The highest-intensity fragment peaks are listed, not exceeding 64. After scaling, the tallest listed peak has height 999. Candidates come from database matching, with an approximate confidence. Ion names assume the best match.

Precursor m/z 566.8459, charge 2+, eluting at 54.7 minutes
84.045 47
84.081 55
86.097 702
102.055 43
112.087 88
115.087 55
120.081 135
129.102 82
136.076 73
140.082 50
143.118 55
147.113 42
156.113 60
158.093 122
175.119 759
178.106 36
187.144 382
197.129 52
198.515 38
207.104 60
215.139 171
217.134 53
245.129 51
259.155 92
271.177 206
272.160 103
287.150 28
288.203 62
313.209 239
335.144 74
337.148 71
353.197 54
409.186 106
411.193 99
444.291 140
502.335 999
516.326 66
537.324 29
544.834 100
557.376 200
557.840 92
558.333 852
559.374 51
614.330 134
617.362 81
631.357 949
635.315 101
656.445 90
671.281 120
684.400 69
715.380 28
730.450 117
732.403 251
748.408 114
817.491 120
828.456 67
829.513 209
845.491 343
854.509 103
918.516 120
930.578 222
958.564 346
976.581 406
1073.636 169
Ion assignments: [(175.119, "y1 +R"), (288.203, "y2 +L"), (502.335, "y4 +TI"), (617.362, "y5 +D"), (730.450, "y6 +L"), (829.513, "y7 +V"), (976.581, "y8 +F"), (516.326, "b4"), (631.357, "b5 +D"), (732.403, "b6 +T"), (845.491, "b7 +I"), (958.564, "b8 +L"), (158.093, "y1-NH3"), (271.177, "y2-NH3"), (287.150, "b2-NH3"), (614.330, "b5-NH3"), (715.380, "b6-NH3"), (828.456, "b7-NH3"), (817.491, "a7"), (930.578, "a8"), (557.840, "precursor-H2O²⁺"), (558.333, "precursor-NH3²⁺"), (187.144, "internal TI-CO"), (197.129, "internal TI-H2O"), (215.139, "internal TI"), (86.097, "imm(L/I)"), (112.087, "imm(R-NH3)"), (120.081, "imm(F)")]
Peptide: RFVLDTILR
Assignment confidence: near certain
Next best: none
Calculated monoisotopic mass: 1131.6764 Da
Mass error: +0.7 ppm
Bond coverage: 8 of 8
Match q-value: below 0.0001
From protein: HECT-type E3 ubiquitin transferase (SMACR_06263, A0A8S8ZDN5)
Observed mass: 1131.677 Da
Order not fixed by the main ion series: none

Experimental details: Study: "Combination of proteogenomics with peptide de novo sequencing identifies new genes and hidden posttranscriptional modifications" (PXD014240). Species of origin: Sordaria macrospora. Digest: trypsin.